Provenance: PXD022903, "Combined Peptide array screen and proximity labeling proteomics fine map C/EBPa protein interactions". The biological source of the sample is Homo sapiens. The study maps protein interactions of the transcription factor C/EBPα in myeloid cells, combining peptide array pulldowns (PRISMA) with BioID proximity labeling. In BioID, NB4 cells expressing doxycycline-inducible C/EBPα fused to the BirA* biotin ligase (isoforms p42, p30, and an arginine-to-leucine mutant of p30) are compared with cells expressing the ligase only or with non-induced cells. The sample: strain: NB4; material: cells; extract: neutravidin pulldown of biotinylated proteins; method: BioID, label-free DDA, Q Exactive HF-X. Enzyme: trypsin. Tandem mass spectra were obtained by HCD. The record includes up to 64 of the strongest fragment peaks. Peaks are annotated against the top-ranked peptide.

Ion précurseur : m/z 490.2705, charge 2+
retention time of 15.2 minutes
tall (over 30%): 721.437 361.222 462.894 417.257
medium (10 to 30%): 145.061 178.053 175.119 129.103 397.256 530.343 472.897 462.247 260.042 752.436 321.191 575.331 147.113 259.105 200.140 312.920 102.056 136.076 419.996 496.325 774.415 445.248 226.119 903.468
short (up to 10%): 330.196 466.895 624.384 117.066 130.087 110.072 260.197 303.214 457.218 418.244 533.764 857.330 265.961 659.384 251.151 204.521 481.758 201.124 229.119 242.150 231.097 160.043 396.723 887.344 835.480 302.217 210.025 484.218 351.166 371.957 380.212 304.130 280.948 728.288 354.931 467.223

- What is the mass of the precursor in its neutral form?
  978.526 Da. Working: subtract the proton mass 1.00728 from the m/z, then multiply by 2.

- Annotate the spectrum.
  147.113  y1 +K
260.197  y2 +I
397.256  y3 +H
496.325  y4 +V
624.384  y5 +Q
721.437  y6 +P
361.222  y6++
835.480  y7 +N
418.244  y7++
145.061  b2 +SG
259.105  b3 +N
484.218  b5 +PQ
129.103  y1-H2O
130.087  y1-NH3
117.066  a2
481.758  precursor-NH3++
462.247  int(PQVH)
575.331  int(PQVHI)
110.072  imm(H)

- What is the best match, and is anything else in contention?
  SGNPQVHIK
Estimated confidence: very high, 99%

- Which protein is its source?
  Proliferation marker protein Ki-67 (MKI67, P46013), residues 152 to 160.

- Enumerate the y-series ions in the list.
  y1, y2, y3, y4, y5, y6 and y7.

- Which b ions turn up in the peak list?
  b2, b3 and b5.

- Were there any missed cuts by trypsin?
  Zero missed sites.